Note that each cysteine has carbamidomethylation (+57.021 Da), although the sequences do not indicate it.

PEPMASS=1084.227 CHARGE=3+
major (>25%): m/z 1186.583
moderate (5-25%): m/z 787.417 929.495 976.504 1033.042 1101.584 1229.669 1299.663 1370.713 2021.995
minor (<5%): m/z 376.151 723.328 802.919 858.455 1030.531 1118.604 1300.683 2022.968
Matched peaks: 1186.583 is y10+, 1299.663 is y11+ +I, 1370.713 is y12+ +A, 2021.995 is y17+, 787.417 is b7+, 858.455 is b8+ +A, 929.495 is b9+ +A, 1030.531 is b10+ +T, 1101.584 is b11+ +A, 1229.669 is b12+ +K, 802.919 is b15++ +PYD, 976.504 is b18++ +YLA, 1033.042 is b19++ +I, 376.151 is int PYD
Interpretation: RFGNVNVAATAKPYDYLAIPGQNEWNLTK
P(correct): 90%
Theoretical neutral mass: 3249.6571 Da
Explained intensity: 94%
Cleavages seen: 10 of 28
Taxon: Pseudomonas putida
Order not shown by the fragments: R1-V7, P13-D15, Y16-L17, P20-K29

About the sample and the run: Taxon: Pseudomonas putida KT2440. Conditions of this sample: strain: PaW85 (KT2440 isogenic); material: whole cells; genotype: rluA deletion; medium: M9 glucose + casamino acids; time: mid-log phase. For digestion, trypsin was used. The spectra were recorded on LTQ Orbitrap XL.